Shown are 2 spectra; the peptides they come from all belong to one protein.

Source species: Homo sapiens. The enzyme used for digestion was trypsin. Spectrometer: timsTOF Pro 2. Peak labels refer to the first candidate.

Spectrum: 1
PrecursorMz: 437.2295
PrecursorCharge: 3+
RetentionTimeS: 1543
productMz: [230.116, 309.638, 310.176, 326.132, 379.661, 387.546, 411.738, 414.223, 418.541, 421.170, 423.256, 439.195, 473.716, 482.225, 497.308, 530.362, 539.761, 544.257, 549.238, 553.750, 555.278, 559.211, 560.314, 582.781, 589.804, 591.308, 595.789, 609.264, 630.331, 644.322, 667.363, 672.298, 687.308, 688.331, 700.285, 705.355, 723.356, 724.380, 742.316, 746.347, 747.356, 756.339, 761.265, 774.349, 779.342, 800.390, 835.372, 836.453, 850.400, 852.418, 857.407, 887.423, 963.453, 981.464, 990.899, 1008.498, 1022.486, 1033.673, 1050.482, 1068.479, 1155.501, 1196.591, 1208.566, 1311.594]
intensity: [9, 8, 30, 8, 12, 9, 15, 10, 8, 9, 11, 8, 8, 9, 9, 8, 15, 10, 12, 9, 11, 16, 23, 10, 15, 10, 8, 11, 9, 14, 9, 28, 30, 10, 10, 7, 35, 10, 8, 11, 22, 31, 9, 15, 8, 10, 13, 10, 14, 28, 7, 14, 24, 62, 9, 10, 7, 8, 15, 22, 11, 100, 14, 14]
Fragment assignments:
310.176  y2
423.256  y3
560.314  y4
852.418  y6
981.464  y7
555.278  y8++
1196.591  y9
887.423  b7
963.453  y7-H2O
482.225  y7-H2O++
589.804  y9-H2O++
559.211  EEYH internal
Likeliest peptide: ISKEEYHLYK (99%)

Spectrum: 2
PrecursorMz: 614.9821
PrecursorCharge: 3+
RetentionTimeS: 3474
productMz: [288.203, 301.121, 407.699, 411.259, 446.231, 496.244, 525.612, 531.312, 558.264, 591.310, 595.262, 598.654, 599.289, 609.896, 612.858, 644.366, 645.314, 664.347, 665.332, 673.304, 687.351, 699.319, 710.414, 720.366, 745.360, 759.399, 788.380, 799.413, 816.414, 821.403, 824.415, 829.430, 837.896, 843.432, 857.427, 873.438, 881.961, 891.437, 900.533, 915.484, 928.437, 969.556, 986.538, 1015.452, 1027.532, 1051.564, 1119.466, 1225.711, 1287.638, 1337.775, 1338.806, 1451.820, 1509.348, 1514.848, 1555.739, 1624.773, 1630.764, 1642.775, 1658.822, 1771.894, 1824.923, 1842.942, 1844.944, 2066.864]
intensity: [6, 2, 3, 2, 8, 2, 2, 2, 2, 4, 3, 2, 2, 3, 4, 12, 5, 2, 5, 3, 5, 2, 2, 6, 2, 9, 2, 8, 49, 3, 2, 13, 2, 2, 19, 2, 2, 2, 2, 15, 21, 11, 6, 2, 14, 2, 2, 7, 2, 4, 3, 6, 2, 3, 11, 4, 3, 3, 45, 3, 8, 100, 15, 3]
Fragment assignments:
288.203  y2
644.366  y5
759.399  y6
816.414  y7
915.484  y8
986.538  y9
1658.822  y14
1771.894  y15
591.310  y15+++
720.366  b6
857.427  b7
1027.532  b9
1555.739  b14
821.403  y14-NH3++
829.430  a7
1842.942  parent
Likeliest peptide: ALTDRYHAVGDQLDLR (99%)

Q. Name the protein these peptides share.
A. Envoplakin (EVPL, Q92817).